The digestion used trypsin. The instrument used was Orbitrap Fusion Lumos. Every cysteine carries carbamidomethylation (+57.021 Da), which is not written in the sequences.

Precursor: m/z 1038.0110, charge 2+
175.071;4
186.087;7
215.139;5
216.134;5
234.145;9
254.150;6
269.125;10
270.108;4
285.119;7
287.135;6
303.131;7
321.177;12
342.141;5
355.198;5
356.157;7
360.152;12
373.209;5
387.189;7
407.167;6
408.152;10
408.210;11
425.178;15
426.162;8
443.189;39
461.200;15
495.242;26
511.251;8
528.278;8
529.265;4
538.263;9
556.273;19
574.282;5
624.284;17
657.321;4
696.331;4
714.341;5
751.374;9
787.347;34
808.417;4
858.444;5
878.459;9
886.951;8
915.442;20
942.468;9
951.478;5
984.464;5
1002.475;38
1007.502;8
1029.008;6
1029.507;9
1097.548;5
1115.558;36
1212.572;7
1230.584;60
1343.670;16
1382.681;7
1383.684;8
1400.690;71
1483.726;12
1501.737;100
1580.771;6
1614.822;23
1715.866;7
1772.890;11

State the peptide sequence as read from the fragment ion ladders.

Neutral precursor mass: 2074.007 Da, from m/z 1038.0110 at charge 2+.

y-ion ladder, read starting at the C-terminus, from H2O plus a proton (19.018):
y2 234.145: +215.127 = tentatively K + S, order unknown
y3 321.177: +87.032 = S
y4 408.210: +87.033 = S
y5 495.242: +87.032 = S
y6 624.284: +129.042 = E
y7 787.347: +163.063 = Y
y8 915.442: +128.095 = K
y9 1002.475: +87.033 = S
y10 1115.558: +113.083 = L/I
y11 1230.584: +115.026 = D
y12 1343.670: +113.086 = L/I
y13 1400.690: +57.020 = G
y14 1501.737: +101.047 = T
y15 1614.822: +113.085 = L/I
y16 1715.866: +101.044 = T
y17 1772.890: +57.024 = G
Last y ion to MH+: 302.12 = a stretch that the mass alone does not identify

b series | from N-terminus | start H+ (1.007):
b2 175.071: +174.064 = possibly S + S
b3 303.131: +128.060 = Q
b4 360.152: +57.021 = G
b5 461.200: +101.048 = T
b6 574.282: +113.082 = L/I
b? 1580.771: +1006.489 = a stretch that the mass alone does not identify

Sequence with mass gaps: [gap 174.064]QGTLTGLDLSKYESSS[gap 215.127]. Any L could be I.

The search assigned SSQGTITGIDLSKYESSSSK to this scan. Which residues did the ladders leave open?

- SS: calculated 174.064, observed 174.064
- SK: calculated 215.127, observed 215.127
Its calculated mass is 2074.007 Da, and the precursor gives 2074.007.

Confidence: very high, 99%
Ions assigned:
175.071	b2
186.087	internal QG
215.139	internal TI
216.134	y2-H2O
234.145	y2
269.125	internal QGT-H2O
285.119	b3-H2O
287.135	internal QGT
303.131	b3
321.177	y3
342.141	b4-H2O
360.152	b4
373.209	internal GTIT
387.189	internal TGID
408.210	y4
443.189	b5-H2O
461.200	b5
495.242	y5
556.273	b6-H2O
574.282	b6
624.284	y6
657.321	b7-H2O
714.341	b8-H2O
751.374	y14++
787.347	y7
858.444	y16++
886.951	y17++
915.442	y8
984.464	y9-H2O
1002.475	y9
1029.008	precursor-H2O++
1029.507	precursor-H2O++ isotope
1097.548	y10-H2O
1115.558	y10
1212.572	y11-H2O
1230.584	y11
1343.670	y12
1382.681	y13-H2O
1383.684	y13-H2O isotope
1400.690	y13
1483.726	y14-H2O
1501.737	y14
1580.771	b15
1614.822	y15
1715.866	y16
1772.890	y17